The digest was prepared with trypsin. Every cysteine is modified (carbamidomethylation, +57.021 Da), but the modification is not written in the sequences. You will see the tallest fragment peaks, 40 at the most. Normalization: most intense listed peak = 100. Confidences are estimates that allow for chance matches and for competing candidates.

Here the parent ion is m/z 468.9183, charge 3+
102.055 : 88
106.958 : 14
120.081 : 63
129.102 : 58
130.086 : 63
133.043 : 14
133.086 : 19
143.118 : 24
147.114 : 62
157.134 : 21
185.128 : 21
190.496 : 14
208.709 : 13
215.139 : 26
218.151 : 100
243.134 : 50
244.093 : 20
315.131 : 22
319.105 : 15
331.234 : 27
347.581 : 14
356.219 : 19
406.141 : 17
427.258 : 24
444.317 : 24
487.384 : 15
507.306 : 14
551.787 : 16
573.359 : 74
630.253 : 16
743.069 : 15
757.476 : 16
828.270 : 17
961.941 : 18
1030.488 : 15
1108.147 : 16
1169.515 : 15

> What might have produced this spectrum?
SSCALEAIELIAK
Reliability: 99%

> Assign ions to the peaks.
218.151: y2, 102.055: E immonium, 573.359: y5, 130.086: y1-17, 147.114: y1, 129.102: y1-18, 331.234: y3, 427.258: int. LEAI, 444.317: y4, 356.219: int. IEL, 406.141: b4, 757.476: y7, 630.253: b6-18, 319.105: int. SCA, 133.043: C(cam) immonium

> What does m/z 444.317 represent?
m/z 444.317 is due to y4, that is, the last 4 residues (LIAK), charge 1+.

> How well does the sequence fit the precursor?
The theoretical value, m/z 468.9183, yields a relative error of 0.0 ppm.